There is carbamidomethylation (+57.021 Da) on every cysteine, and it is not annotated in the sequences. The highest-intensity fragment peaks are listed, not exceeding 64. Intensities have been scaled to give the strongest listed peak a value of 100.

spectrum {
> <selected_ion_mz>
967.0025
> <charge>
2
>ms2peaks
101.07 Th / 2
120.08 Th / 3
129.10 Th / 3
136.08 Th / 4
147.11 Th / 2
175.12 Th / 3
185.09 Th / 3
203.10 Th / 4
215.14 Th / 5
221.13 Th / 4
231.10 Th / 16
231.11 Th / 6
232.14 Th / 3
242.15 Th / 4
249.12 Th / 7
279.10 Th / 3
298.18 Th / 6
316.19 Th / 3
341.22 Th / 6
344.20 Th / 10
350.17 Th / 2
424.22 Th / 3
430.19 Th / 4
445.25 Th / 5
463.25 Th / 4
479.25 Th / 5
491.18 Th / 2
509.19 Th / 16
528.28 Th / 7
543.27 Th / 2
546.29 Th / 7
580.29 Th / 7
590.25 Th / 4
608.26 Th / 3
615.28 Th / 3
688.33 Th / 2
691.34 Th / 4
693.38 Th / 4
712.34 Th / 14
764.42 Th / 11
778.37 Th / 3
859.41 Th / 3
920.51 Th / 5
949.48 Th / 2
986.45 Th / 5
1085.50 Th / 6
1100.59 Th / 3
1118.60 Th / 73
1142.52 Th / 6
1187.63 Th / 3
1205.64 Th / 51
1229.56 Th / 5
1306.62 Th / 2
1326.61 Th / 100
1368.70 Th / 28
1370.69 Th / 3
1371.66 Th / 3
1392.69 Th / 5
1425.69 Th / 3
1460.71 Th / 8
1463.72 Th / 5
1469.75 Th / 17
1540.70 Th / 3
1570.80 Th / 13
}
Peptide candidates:
* FTITTYSPTGVAITSSGTK isolated at M+1 | 90%
Modifications: none
Theoretical neutral mass: 1930.9888 Da
Explained intensity: 54%
Order taken from the database: F1-T2, P8-T9, G10-V11, S15-T18
What each peak is: y1 (147.11); y5 (479.25); y6 (580.29); y7 (693.38); y8 (764.42); y10 (920.51); y12 (1118.60); y13 (1205.64); y14 (1368.70); y15 (1469.75); y16 (1570.80); b2 (249.12); b4 (463.25); y1-H2O (129.10); y12-H2O (1100.59); y13-H2O (1187.63); b2-H2O (231.11); b3-H2O (344.20); b4-H2O (445.25); b5-H2O (546.29); a2 (221.13); internal SP (185.09); internal TT (203.10); internal TI (215.14); internal TIT-H2O (298.18); internal TIT (316.19); internal GVAI (341.22); immonium F (120.08); immonium Y (136.08)

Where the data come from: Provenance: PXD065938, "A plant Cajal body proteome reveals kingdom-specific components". Sample species: Nicotiana benthamiana. Sample details: material: leaf nuclear fractions and isolated Cajal bodies; extract: fluorescence-activated sorted nuclei and particles, crosslink reversed; method: label-free, Orbitrap Exploris 480, top20 HCD; pooled peak list. The digestion used trypsin. These are deconvoluted peaks, so an ion of higher charge, the precursor included, can appear at its 1+ m/z.